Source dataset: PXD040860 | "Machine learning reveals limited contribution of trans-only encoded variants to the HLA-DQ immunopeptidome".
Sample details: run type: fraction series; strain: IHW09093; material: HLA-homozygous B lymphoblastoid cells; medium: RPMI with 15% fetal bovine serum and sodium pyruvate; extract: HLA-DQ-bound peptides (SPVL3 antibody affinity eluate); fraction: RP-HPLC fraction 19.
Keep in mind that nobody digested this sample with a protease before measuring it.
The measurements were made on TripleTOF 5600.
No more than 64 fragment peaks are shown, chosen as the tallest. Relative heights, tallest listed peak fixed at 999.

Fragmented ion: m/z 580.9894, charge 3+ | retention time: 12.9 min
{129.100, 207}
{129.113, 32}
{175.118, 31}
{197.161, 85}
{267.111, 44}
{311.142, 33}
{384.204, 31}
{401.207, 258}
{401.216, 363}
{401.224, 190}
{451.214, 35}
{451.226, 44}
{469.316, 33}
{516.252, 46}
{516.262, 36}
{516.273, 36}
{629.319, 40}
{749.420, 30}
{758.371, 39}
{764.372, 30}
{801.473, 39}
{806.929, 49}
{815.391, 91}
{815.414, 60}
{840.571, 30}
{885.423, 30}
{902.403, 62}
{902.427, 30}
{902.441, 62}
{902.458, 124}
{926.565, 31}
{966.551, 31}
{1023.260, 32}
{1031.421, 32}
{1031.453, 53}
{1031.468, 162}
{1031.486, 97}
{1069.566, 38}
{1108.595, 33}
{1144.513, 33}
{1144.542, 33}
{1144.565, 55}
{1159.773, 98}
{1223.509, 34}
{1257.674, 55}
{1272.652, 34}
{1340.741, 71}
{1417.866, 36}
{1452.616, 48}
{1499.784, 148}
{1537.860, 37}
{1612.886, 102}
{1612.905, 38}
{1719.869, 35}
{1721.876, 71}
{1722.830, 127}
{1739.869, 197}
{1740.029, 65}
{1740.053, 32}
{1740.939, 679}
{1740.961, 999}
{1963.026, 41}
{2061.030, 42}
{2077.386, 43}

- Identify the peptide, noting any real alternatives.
  KILNKIESGELDPER
Certainty: 0.99

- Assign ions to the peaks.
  {"R immonium": 129.113, "y1": 175.118, "y3": 401.216, "b4": 469.316, "y4": 516.252, "y5": 629.319, "y6": 758.371, "y14(2+)": 806.929, "y7": 815.391, "y8-17": 885.423, "y8": 902.427, "b8": 926.565, "b9-17": 966.551, "y9": 1031.468, "y10": 1144.542, "y11": 1272.652, "b12": 1340.741, "y13": 1499.784, "y14": 1612.886, "prec": 1740.961}

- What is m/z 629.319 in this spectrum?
  What appears at m/z 629.319 is y5, namely the last 5 residues (LDPER), charge 1+.

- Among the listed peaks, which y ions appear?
  y1, y3, y4, y5, y6, y7, y8, y9, y10, y11, y13 and y14.